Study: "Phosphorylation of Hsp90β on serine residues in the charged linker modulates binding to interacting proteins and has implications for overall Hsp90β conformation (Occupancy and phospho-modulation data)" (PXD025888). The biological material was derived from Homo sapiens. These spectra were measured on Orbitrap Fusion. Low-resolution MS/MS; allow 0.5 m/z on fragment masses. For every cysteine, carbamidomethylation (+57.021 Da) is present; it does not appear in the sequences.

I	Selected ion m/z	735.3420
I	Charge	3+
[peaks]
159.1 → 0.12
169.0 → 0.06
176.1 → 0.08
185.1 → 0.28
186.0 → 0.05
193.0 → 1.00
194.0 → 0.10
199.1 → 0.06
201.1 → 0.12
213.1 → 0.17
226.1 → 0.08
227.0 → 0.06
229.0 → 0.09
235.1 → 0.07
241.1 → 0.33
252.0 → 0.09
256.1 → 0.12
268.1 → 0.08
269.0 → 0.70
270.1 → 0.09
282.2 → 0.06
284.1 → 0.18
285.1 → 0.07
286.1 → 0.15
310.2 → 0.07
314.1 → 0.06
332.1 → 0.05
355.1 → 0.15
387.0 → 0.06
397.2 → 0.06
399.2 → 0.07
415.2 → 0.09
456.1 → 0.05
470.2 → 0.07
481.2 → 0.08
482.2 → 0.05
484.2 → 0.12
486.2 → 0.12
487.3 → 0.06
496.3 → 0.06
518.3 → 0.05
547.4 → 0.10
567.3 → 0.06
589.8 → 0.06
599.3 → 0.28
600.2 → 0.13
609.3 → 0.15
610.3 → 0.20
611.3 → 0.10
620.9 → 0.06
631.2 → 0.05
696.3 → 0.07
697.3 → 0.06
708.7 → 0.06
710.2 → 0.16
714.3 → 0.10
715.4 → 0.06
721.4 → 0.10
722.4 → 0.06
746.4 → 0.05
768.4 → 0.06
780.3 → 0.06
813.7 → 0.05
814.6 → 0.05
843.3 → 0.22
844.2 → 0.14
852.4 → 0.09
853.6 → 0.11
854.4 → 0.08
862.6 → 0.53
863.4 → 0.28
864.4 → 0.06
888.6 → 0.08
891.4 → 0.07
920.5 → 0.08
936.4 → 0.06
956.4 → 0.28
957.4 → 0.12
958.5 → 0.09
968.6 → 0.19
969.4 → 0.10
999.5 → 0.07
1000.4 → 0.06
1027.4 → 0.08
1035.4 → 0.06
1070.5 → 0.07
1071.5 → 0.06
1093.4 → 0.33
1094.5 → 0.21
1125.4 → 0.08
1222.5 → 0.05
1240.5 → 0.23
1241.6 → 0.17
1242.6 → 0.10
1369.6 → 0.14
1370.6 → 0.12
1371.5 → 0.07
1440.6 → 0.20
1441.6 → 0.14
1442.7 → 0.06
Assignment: HMPDPWAEFHLEDIATER(+10.01) (confident)
Chemical formula: C92[13C]6H140N22[15N]4O30S; Precursor error: +0.4 ppm; Backbone bonds with an ion: 14 of 17; Protein: Eukaryotic elongation factor 2 kinase (EEF2K, O00418); Species: Homo sapiens; Neutral mass: 2203.004 Da; Order taken from the database: H1-M2, P3-D4, P5-W6
Peak assignments: 159.1 [Imm-W], 185.1 [y1], 241.1 [a2], 269.0 [b2], 314.1 [y2], 397.2 [y3-H2O], 415.2 [y3], 481.2 [b4], 486.2 [y4], 547.4 [y9 2+ or b9-H2O 2+], 599.3 [y5], 600.2 [y5 M+1], 620.9 [y10 2+], 696.3 [y6-H2O], 714.3 [y6], 843.3 [y7], 844.2 [y7 M+1], 862.6 [y14 2+], 956.4 [y8], 957.4 [y8 M+1], 968.6 [y16 2+], 1093.4 [y9], 1094.5 [y9 M+1], 1222.5 [y10-H2O], 1240.5 [y10], 1241.6 [y10 M+1], 1369.6 [y11], 1370.6 [y11 M+1], 1440.6 [y12], 1441.6 [y12 M+1]